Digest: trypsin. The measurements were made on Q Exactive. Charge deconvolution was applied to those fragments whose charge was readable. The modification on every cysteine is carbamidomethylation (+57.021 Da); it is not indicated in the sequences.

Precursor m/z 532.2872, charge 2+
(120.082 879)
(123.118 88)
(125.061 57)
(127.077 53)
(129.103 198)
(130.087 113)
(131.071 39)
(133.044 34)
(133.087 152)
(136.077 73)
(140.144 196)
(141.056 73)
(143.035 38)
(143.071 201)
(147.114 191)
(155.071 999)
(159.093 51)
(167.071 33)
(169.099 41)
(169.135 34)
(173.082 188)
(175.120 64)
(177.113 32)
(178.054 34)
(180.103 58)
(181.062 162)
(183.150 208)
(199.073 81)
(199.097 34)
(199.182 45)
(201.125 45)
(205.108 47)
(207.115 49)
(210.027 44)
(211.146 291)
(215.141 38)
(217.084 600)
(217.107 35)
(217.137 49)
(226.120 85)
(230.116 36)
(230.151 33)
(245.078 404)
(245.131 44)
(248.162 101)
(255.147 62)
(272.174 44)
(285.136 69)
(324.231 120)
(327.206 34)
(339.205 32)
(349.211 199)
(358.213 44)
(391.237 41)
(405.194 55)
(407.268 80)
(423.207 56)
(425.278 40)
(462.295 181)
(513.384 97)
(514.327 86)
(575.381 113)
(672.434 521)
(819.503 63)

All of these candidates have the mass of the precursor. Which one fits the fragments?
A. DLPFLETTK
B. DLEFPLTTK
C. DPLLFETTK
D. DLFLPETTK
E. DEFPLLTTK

Answer: E
Matched fragment ions of the b and y series: 3 for A, 4 for B, 3 for C, 3 for D and 8 for E.

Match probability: 99%
Peak identities:
- y1, 147.114
- y2, 248.162
- y3, 349.211
- y4, 462.295
- y5, 575.381
- y6, 672.434
- y7, 819.503
- b2, 245.078
- y1-18, 129.103
- y1-17, 130.087
- y2-18, 230.151
- a2, 217.084
- internal PL-28, 183.150
- internal PL, 211.146
- internal LT, 215.141
- internal FP-28, 217.137
- internal FP, 245.131
- internal PLL, 324.231
- internal FPL, 358.213
- internal PLLT, 425.278
- imm. F, 120.082